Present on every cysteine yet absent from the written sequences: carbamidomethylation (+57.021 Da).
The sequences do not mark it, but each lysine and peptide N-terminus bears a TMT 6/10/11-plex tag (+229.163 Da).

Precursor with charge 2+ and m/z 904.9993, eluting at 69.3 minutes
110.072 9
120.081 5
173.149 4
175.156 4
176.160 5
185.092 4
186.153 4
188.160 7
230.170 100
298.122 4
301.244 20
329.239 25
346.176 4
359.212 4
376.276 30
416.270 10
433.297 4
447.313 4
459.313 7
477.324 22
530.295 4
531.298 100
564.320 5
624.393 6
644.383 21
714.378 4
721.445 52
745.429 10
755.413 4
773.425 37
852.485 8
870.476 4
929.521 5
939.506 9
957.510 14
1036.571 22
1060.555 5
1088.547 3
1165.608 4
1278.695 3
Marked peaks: y1 (376.28), y2 (477.32), y3 (624.39), y4 (721.45), y5 (852.49), y7 (1036.57), y8 (1165.61), y9 (1278.70), b1 (329.24), b2 (416.27), b3 (531.30), b4 (644.38), b5 (773.43), b6 (870.48), b7 (957.51), b8 (1088.55), y2-H2O (459.31), b5-H2O (755.41), a1 (301.24), a5 (745.43), a7 (929.52), a8 (1060.56), internal-PS (185.09), internal-PFT (346.18), imm F (120.08), whole tag (230.17)
Best hit: VSDIEPSMPFTK
How sure: secure
Monoisotopic mass: 1807.9796 Da
Mass error: +2.5 ppm
Cleavages seen: 11 of 11
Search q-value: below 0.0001
Taxon: Mus musculus
Measured neutral mass: 1807.984 Da
Stretches of unproven order: none

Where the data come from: In terms of species, the sample is from Mus musculus. Recorded for this sample: material: skeletal muscle. Enzyme: trypsin. The mass spectrometer used for acquisition was Q Exactive HF.